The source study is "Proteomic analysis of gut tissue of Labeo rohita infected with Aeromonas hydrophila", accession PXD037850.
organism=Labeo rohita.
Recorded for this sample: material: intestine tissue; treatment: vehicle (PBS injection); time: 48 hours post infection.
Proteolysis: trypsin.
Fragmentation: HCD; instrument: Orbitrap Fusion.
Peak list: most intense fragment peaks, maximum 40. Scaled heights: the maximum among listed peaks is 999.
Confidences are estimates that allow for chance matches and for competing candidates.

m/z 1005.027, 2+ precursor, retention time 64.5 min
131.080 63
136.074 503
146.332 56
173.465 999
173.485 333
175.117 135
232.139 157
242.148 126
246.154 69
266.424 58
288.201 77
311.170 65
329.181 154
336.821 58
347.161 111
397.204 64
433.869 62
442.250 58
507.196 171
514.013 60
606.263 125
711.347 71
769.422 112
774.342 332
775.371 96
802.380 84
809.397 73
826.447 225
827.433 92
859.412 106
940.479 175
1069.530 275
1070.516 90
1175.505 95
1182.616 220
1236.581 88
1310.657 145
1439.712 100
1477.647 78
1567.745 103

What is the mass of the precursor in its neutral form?
Applying (m/z − 1.00728) × 2 yields 2008.039 Da.

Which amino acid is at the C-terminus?
R, arginine.

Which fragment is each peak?
175.117 -> y1 +R, 246.154 -> y2 +A, 769.422 -> y7, 826.447 -> y8 +G, 940.479 -> y9 +N, 1069.530 -> y10 +E, 1182.616 -> y11 +L, 1310.657 -> y12 +Q, 1439.712 -> y13 +E, 242.148 -> b2 +IQ, 329.181 -> b3 +S, 711.347 -> y13-H2O^2, 775.371 -> y14-H2O^2, 311.170 -> b3-H2O, 809.397 -> b7-H2O

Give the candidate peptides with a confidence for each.
IQSLQEQLENGPNAQLAR (near certain)

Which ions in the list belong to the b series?
b2 and b3.

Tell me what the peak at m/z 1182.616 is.
For m/z 1182.616, the assignment is y11: the last 11 residues (LENGPNAQLAR), charge 1+.